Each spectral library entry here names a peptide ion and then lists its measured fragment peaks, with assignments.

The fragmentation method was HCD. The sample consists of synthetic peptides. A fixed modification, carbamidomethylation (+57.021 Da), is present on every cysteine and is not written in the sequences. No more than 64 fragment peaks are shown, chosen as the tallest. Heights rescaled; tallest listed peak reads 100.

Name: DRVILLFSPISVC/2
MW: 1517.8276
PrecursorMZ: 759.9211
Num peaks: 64
120.080 8 immonium F
136.075 8
179.048 100 y(1)
243.116 30
278.116 35 y(2)
280.165 8 int SPI-H2O
298.174 6 int SPI
365.149 28 y(3)
484.284 17 b(4)
518.258 6
553.338 14
575.285 55 y(5)
577.849 8 b(10)++
588.362 12
597.370 29 b(5)
605.352 10
605.851 11
612.359 16 b(11)-H2O++
614.354 7
621.364 14 b(11)++
626.325 9
631.348 13
644.337 6
647.894 9
648.392 10
652.885 8
658.854 8
659.357 64
661.895 55 b(12)-H2O++
662.295 57
662.409 21
663.320 15
670.899 22 b(12)++
693.860 10
694.374 7
700.875 8
710.458 39 b(6)
731.412 19
731.892 9
732.388 12
737.352 8
741.394 15
750.410 26
750.895 21
751.401 39 precursor-NH3++
783.405 10
809.386 20 y(7)
857.525 84 b(7)
896.482 11
922.466 13 y(8)
944.556 59 b(8)
947.484 9
965.494 10
1024.529 6
1035.558 10 y(9)
1154.693 51 b(10)
1218.627 7
1223.720 11 b(11)-H2O
1225.648 10
1241.724 37 b(11)
1251.638 13
1275.648 17
1318.728 6
1340.792 61 b(12)
Conf.: 99%

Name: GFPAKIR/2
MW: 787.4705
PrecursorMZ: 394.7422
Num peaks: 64
110.071 1
112.087 2 immonium R-NH3
115.087 2
116.071 1
120.081 86 immonium F
129.066 2
129.102 34
130.086 2
141.102 20 int PA-CO
147.113 1
156.113 1
157.108 1 y(1)-H2O
158.093 3 y(1)-NH3
169.097 11 int PA
169.133 1
175.119 35 y(1)
177.102 96 a(2)
180.102 6
186.124 2
197.128 2
197.165 2
200.139 10 int AK
205.097 4 b(2)
228.170 2
240.098 2
242.187 1 int KI
244.171 2 y(4)++
253.165 1
257.198 2
270.186 2
271.176 5 y(2)-NH3
276.170 1
288.203 14 y(2)
292.697 37 y(5)++
295.216 2
297.192 11 int PAK
299.206 1
306.713 2
313.222 2 int AKI
341.218 2
356.266 2
381.262 1
382.243 1
392.265 3
399.271 9 y(3)-NH3
401.287 4
410.277 9 int PAKI
416.298 45 y(3)
427.305 2
453.282 1
470.309 10 y(4)-NH3
484.326 2
487.335 100 y(4)
497.320 1
522.339 1
524.356 1
529.382 6
539.369 1
550.334 1
566.378 2
567.362 14 y(5)-NH3
584.388 88 y(5)
612.420 6
676.420 1
Conf.: 99%

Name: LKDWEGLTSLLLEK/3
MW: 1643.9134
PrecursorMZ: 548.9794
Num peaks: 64
129.102 68 y(1)-H2O
130.065 20
130.087 8 y(1)-NH3
143.118 13 int GL-CO
147.113 21 y(1)
159.092 11 immonium W
161.092 9 int TS-CO
171.113 5 int GL
173.129 11 int SL-CO
189.087 11 int TS
199.180 7 int LL-CO
201.124 11 int SL
215.139 5 int LT
227.176 12 int LL
240.135 6
242.186 13 b(2)
258.145 22 y(2)-H2O
274.119 18 int DW-CO
276.155 31 y(2)
284.104 6
284.161 11 int LTS-H2O
302.113 25 int DW
302.171 10 int LTS
314.207 17 int SLL
357.213 9 b(3)
365.181 7 b(6)++
371.231 10 y(3)-H2O
389.240 53 y(3)
393.245 6 y(7)-H2O++
398.721 9
402.249 10 y(7)++
407.727 21
415.255 12 int LTSL
427.293 6 int SLLL
431.155 9 int DWE
478.296 8 y(9)-H2O++
488.177 15 int DWEG
502.324 74 y(4)
505.281 5
506.759 6 b(9)-H2O++
525.266 6
528.339 6
542.975 13 precursor-H2O+++
543.305 18 precursor-NH3+++
601.259 7
615.408 55 y(5)
616.273 8
644.255 7
672.335 8 b(5)
701.362 6 a(6)
702.441 93 y(6)
711.345 10 b(6)-H2O
713.393 5
729.357 48 b(6)
740.396 5
757.425 8
766.423 6 y(13)++
767.467 7
803.488 100 y(7)
814.448 8 a(7)
842.441 22 b(7)
955.585 11 y(9)-H2O
973.594 9 y(9)
1084.625 6 y(10)-H2O
Conf.: 99%